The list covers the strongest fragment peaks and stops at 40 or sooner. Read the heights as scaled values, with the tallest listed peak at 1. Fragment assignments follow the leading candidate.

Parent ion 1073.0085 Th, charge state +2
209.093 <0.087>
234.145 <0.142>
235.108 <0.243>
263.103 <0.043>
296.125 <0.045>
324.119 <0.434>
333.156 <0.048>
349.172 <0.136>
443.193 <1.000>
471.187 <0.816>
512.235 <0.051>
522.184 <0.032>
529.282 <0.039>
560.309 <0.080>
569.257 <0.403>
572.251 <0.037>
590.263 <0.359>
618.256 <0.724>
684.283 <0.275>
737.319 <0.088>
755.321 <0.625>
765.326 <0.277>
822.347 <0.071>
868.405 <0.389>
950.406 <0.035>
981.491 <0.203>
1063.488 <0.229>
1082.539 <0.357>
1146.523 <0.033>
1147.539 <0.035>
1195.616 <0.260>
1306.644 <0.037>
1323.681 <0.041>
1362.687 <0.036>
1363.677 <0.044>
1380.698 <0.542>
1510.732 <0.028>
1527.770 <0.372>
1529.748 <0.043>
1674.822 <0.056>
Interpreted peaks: 234.145 is y2 +SK | 349.172 is y3 +D | 512.235 is y4 +Y | 569.257 is y5 +G | 684.283 is y6 +D | 755.321 is y7 +A | 868.405 is y8 +I | 981.491 is y9 +L | 1082.539 is y10 +T | 1195.616 is y11 +L | 1323.681 is y12 +Q | 1380.698 is y13 +G | 1527.770 is y14 +F | 209.093 is b2 +[-17.0265]-QP | 324.119 is b3 +D | 471.187 is b4 +F | 618.256 is b5 +F | 765.326 is b6 +F | 822.347 is b7 +G | 950.406 is b8 +Q | 1063.488 is b9 +L | 1306.644 is y12-NH3 | 1362.687 is y13-H2O | 1363.677 is y13-NH3 | 1510.732 is y14-NH3 | 1146.523 is b10-H2O | 296.125 is a3 | 443.193 is a4 | 590.263 is a5 | 235.108 is int. DF-CO | 263.103 is int. DF | 333.156 is int. FGQ
Proposed peptide: [-17.0265]-QPDFFFGQLTLIADGYDSK, probability 0.99
Modified residues: cyclisation to pyroglutamate on the N-terminus
Mass error: -3.6 ppm
Bond coverage: 16 of 18
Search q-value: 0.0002
Species: Sordaria macrospora
Observed mass: 2144.002 Da
Order not fixed by the main ion series: Q1-P2, S18-K19

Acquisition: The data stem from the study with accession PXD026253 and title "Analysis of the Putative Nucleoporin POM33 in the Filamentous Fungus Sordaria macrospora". Sample species: Sordaria macrospora. Sample conditions: material: mycelium; medium: biomalt maize medium (BMM), liquid; time: 3 days growth; extract: anti-TagRFP-T pulldown, in-gel tryptic digest. Protein cleavage by trypsin. The measurements were made on Q Exactive HF. Fragments with a clear isotope pattern were recalculated as singly charged ions.